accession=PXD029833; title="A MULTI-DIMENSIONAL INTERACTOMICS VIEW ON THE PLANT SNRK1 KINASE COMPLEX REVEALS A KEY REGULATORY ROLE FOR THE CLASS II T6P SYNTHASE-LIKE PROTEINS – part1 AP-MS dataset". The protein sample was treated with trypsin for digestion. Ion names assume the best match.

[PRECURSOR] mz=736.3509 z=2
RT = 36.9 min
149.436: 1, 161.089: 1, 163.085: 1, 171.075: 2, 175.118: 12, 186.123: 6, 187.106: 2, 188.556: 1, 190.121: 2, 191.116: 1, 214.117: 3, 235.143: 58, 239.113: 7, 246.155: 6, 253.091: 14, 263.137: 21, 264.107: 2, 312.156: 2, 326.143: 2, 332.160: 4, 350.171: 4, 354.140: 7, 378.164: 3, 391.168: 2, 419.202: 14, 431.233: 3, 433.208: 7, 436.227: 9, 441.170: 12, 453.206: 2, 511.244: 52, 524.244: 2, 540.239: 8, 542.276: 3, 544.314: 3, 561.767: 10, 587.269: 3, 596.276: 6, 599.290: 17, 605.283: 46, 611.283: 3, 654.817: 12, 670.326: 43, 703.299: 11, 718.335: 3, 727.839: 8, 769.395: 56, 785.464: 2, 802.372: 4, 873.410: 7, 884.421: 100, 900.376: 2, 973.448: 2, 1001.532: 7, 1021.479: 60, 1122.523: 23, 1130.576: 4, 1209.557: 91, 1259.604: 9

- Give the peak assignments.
  175.118: y1, 187.106: int(VS), 235.143: a2, 239.113: int(TH), 246.155: y2, 253.091: int(HD), 263.137: b2, 326.143: int(STH), 332.160: b3-H2O, 350.171: b3, 354.140: int(YW[Trp->Kynurenin]), 419.202: y3-NH3, 433.208: b4-H2O, 436.227: y3, 441.170: int(STHD), 453.206: int(THDV), 511.244: y8++, 524.244: int(VAYW[Trp->Kynurenin]), 561.767: y9++, 596.276: y10-H2O++, 599.290: y4, 605.283: y10++, 654.817: y11++, 670.326: y5, 703.299: b6, 727.839: p-NH3++, 769.395: y6, 802.372: b7, 873.410: b8, 884.421: y7, 1021.479: y8, 1122.523: y9, 1209.557: y10

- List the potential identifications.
  YVSTHDVAYW[Trp->Kynurenin]AR
How sure: strong, 90%

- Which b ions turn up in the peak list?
  b2, b3, b6, b7 and b8.